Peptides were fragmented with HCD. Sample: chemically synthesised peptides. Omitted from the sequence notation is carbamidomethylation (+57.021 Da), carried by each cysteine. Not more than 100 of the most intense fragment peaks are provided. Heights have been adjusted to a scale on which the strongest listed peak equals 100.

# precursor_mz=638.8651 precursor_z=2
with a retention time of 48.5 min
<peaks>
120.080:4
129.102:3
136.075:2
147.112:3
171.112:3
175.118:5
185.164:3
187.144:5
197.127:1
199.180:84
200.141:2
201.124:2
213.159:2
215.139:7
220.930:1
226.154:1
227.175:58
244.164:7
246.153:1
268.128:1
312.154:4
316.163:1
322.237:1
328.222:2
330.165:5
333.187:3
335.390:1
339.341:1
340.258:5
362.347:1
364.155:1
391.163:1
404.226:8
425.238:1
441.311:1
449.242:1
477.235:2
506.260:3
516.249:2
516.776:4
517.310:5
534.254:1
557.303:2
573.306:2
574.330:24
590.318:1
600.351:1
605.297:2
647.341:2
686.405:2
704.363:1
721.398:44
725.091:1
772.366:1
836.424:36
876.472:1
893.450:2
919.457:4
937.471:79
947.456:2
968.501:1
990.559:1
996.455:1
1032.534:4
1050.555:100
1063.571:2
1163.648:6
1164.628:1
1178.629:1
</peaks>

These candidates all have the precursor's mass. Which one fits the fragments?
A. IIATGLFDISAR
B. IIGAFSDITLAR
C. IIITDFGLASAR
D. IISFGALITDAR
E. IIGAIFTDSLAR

C
The b and y ion matches total 6 for A, 6 for B, 14 for C, 5 for D and 5 for E.

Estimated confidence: very strong
Ions assigned:
120.08  imm. F
171.11  int(GL)
175.12  y1
187.14  int(IT-CO)
197.13  int(IT-H2O)
199.18  a2
215.14  int(IT)
227.18  b2
246.15  y2
312.15  int(ITD-H2O)
316.16  y3-NH3
328.22  int(IIT)
330.17  int(ITD)
333.19  y3
340.26  b3
404.23  y4
441.31  b4
477.24  int(ITDF)
516.78  y10-H2O++
517.31  y5
557.30  y6-NH3
574.33  y6
721.40  y7
836.42  y8
919.46  y9-H2O
937.47  y9
1050.56  y10
1163.65  y11